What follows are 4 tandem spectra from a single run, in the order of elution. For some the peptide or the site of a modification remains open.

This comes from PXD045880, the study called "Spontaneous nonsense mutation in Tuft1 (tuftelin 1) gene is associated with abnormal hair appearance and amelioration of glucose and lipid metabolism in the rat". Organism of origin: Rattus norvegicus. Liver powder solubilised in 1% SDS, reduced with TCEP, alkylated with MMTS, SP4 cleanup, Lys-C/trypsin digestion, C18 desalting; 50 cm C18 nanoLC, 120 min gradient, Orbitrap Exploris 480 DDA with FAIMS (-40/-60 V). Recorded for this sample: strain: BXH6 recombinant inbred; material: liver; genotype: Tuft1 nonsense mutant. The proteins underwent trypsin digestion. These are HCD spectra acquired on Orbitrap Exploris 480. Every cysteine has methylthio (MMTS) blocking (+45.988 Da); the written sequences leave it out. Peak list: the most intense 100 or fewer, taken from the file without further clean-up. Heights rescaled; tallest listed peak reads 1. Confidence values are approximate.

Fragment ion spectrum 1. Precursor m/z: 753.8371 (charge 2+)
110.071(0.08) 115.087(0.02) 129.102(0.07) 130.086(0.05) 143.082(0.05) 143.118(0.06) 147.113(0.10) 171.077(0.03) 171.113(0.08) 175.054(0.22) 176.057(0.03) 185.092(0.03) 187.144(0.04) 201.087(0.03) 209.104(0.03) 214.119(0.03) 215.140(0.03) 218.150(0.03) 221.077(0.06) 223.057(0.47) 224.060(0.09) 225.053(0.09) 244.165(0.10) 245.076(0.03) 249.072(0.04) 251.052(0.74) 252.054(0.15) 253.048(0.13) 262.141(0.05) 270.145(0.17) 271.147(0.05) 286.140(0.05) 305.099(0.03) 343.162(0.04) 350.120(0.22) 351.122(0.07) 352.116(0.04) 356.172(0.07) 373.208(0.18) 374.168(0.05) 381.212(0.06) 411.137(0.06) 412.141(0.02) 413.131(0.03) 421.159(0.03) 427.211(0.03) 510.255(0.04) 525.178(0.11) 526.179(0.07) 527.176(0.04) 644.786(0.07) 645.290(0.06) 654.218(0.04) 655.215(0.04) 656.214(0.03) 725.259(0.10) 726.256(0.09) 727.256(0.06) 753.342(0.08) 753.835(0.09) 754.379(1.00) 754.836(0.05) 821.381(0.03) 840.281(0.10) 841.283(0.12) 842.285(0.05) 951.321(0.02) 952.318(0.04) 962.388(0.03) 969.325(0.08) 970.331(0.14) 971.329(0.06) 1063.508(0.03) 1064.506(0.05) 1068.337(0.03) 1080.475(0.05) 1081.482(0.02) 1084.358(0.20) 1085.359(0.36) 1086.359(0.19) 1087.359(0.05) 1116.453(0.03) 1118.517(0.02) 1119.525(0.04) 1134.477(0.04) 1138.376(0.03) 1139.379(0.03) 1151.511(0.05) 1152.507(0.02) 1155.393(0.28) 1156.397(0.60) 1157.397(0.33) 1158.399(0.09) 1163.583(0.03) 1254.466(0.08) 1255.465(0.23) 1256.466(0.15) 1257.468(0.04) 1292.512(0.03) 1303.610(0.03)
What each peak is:
  147.113 y1 +K
  373.208 y3 +PE
  821.381 y7
  1080.475 y10 +GSD
  1151.511 y11 +A
  644.786 y12++ +H
  356.172 b3 +FAH
  427.211 b4 +A
  1134.477 b11
  129.102 y1-H2O
  130.086 y1-NH3
  1116.453 b11-H2O
  753.835 precursor++
  110.071 immonium H
  645.290 y12++ iso1
  1081.482 y10 iso1
  1152.507 y11 iso1
Ranked matches:
- FAHAGSDVCTVPEK - good

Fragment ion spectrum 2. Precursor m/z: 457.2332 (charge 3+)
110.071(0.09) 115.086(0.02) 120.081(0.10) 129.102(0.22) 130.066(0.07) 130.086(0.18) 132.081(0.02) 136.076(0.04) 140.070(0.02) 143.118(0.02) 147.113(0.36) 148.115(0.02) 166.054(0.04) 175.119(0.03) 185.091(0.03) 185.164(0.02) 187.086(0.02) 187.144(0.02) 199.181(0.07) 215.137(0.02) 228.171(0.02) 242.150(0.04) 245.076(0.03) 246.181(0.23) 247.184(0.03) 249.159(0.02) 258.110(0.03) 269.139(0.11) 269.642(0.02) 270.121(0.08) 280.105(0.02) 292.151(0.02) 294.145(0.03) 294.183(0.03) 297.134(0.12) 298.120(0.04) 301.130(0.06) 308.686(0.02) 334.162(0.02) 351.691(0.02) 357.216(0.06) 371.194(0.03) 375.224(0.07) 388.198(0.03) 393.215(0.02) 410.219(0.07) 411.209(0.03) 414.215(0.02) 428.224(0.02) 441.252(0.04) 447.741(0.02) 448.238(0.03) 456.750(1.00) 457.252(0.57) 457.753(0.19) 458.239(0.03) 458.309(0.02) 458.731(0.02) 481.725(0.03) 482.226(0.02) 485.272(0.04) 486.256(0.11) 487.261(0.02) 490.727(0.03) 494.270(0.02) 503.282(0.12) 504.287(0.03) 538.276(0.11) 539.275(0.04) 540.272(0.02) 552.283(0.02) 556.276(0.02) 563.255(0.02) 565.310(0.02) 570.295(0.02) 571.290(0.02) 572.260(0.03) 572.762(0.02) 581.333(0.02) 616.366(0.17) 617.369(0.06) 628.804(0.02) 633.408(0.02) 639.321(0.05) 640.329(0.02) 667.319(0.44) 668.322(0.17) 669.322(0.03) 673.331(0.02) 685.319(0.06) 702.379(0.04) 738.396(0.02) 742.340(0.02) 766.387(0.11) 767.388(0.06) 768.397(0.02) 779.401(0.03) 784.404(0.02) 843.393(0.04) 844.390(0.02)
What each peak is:
  147.113 y1 +K
  294.145 y2 +M[+15.9949]
  393.215 y3 +V
  742.340 y6 +SFD
  843.393 y7 +T
  490.727 y8++ +H
  572.260 y9++ +Y
  628.804 y10++ +I
  129.102 y1-H2O
  130.086 y1-NH3
  458.731 y8-CH4SO++
  481.725 y8-H2O++
  563.255 y9-H2O++
  199.181 a2
  414.215 int(IYH)
  110.071 immonium H
  120.081 immonium F
  136.076 immonium Y
  148.115 y1 iso1
  482.226 y8-H2O++ iso1
  572.762 y9++ iso1
  844.390 y7 iso1
Ranked matches:
- IIYHTSFDVM[+15.9949]K - firm

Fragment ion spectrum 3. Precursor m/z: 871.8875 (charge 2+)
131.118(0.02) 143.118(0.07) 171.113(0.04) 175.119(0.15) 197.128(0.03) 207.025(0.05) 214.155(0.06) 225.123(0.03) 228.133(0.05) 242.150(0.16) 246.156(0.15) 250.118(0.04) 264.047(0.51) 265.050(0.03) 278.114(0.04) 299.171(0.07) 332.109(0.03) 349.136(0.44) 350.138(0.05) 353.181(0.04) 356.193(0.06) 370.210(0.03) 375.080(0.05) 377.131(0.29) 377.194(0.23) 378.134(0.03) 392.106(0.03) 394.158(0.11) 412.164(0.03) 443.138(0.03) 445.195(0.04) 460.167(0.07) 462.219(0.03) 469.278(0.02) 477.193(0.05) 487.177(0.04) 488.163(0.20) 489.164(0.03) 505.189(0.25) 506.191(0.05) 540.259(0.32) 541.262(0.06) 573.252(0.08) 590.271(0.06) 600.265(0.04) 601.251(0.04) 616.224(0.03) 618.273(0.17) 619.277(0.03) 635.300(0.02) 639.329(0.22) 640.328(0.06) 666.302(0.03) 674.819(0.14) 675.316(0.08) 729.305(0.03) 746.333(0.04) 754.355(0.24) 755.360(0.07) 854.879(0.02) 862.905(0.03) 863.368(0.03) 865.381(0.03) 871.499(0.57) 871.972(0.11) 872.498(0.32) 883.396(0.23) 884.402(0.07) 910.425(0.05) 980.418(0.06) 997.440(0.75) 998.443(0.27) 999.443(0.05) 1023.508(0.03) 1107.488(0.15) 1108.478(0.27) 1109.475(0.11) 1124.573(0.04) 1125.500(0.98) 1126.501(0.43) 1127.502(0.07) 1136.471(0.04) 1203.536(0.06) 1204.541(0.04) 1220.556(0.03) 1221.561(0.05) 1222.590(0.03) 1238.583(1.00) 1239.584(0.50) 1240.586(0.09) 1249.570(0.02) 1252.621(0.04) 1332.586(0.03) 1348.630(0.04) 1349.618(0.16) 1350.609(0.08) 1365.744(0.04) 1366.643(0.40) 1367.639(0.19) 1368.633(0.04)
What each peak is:
  175.119 y1 +R
  246.156 y2 +A
  377.194 y3 +M
  540.259 y4 +Y
  639.329 y5 +V
  754.355 y6 +D
  883.396 y7 +E
  997.440 y8 +N
  1125.500 y9 +Q
  1238.583 y10 +L
  1366.643 y11 +Q
  207.025 b2 +CG
  264.047 b3 +G
  377.131 b4 +L
  505.189 b5 +Q
  618.273 b6 +L
  746.333 b7 +Q
  865.381 y7-H2O
  980.418 y8-NH3
  1107.488 y9-H2O
  1108.478 y9-NH3
  1221.561 y10-NH3
  1348.630 y11-H2O
  1349.618 y11-NH3
  674.819 y11-H2O++
  487.177 b5-H2O
  488.163 b5-NH3
  600.265 b6-H2O
  601.251 b6-NH3
  729.305 b7-NH3
  349.136 a4
  477.193 a5
  863.368 precursor-NH3++
  143.118 int(GL-CO)
  171.113 int(GL)
  214.155 int(LQ-CO)
  228.133 int(GGL)
  242.150 int(LQ)
  299.171 int(GLQ)
  356.193 int(LQN)
  370.210 int(QLQ)
  265.050 b3 iso1
  350.138 a4 iso1
  378.134 b4 iso1
  489.164 b5-NH3 iso1
  506.191 b5 iso1
  541.262 y4 iso1
  619.277 b6 iso1
  640.328 y5 iso1
  675.316 y11-H2O++ iso1
  755.360 y6 iso1
  884.402 y7 iso1
  998.443 y8 iso1
  999.443 y8 iso2
  1109.475 y9-NH3 iso1
  1126.501 y9 iso1
  1127.502 y9 iso2
  1239.584 y10 iso1
  1240.586 y10 iso2
  1350.609 y11-NH3 iso1
  1367.639 y11 iso1
  1368.633 y11 iso2
Ranked matches:
- CGGLQLQNEDVYMAR - firm

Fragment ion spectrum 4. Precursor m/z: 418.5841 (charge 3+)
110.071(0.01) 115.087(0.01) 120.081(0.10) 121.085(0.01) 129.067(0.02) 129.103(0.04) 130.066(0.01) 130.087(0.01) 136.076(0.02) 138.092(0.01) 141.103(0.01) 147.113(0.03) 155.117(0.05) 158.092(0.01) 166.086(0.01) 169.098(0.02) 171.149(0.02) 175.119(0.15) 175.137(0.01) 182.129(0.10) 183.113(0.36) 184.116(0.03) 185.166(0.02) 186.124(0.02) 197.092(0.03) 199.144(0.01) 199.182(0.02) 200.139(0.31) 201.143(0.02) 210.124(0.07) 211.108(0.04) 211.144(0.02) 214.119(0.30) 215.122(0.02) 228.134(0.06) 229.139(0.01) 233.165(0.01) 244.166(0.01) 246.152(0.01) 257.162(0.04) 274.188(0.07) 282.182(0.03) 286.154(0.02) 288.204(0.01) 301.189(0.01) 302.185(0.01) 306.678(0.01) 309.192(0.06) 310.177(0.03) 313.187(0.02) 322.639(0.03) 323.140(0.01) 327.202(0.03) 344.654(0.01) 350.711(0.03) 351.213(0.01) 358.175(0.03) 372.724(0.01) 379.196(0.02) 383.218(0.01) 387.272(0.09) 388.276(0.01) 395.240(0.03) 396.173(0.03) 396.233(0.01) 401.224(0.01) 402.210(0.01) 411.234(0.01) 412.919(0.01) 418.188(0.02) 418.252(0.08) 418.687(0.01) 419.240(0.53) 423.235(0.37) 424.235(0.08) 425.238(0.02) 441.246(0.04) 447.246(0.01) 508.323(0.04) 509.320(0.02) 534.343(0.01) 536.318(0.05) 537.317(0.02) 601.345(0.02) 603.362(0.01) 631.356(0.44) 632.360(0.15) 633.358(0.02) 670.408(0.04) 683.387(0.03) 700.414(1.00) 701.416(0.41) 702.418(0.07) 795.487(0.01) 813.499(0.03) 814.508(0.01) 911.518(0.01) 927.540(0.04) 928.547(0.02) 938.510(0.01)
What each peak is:
  175.119 y1 +R
  700.414 y6
  350.711 y6++
  813.499 y7 +L
  441.246 b4
  158.092 y1-NH3
  286.154 y2-NH3
  683.387 y6-NH3
  423.235 b4-H2O
  536.318 b5-H2O
  313.187 int(QLA)
  351.213 y6++ iso1
  424.235 b4-H2O iso1
  425.238 b4-H2O iso2
  537.317 b5-H2O iso1
  701.416 y6 iso1
  702.418 y6 iso2
  814.508 y7 iso1
Ranked matches:
- QQLALGVLQQR - tentative